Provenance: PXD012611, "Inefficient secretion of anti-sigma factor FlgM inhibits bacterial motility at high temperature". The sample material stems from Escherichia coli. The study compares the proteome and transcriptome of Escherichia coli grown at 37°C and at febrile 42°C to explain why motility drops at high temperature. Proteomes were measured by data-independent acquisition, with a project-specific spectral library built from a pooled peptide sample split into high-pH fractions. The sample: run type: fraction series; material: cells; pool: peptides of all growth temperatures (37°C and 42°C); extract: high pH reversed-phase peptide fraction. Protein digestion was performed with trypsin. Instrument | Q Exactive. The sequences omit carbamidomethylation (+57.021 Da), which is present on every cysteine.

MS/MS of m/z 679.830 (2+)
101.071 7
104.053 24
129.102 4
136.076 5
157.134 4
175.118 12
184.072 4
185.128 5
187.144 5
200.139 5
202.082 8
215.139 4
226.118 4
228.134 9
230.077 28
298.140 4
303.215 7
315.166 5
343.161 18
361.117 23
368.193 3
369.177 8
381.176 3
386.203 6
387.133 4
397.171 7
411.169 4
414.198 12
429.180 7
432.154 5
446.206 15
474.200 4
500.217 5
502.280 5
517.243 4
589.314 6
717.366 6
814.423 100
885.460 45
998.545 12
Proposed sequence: MN[Deamidated]NIAPQSPVMR (confidence 85%); alternatively MNN[Deamidated]IAPQSPVMR (confidence 15%)
Modifications: deamidation on N2; Chemical formula: C56H95N17O18S2; Monoisotopic mass: 1357.6482 Da; Intensity explained: 79%; Bonds covered: 7 of 11; From protein: Uncharacterized N-acetyltransferase YjgM (yjgM, P39337); Precursor neutral mass: 1357.645 Da; Order not shown by the fragments: M1-N3, P9-M11
Labelled peaks, assuming the first: y1 +R (175.118); y4 +PVM (502.280); y5 +S (589.314); y6 +Q (717.366); y7 +P (814.423); y8 +A (885.460); y9 +I (998.545); b3 +MN[Deamidated]N (361.117); b4 +I (474.200); a4 (446.206); internal IA-CO (157.134); internal IA (185.128); internal NI-CO (200.139); internal N[Deamidated]N-CO (202.082); internal PQ (226.118); internal NI (228.134); internal N[Deamidated]N (230.077); internal N[Deamidated]NI (343.161); internal N[Deamidated]NIA (414.198); immonium Q (101.071); immonium M (104.053)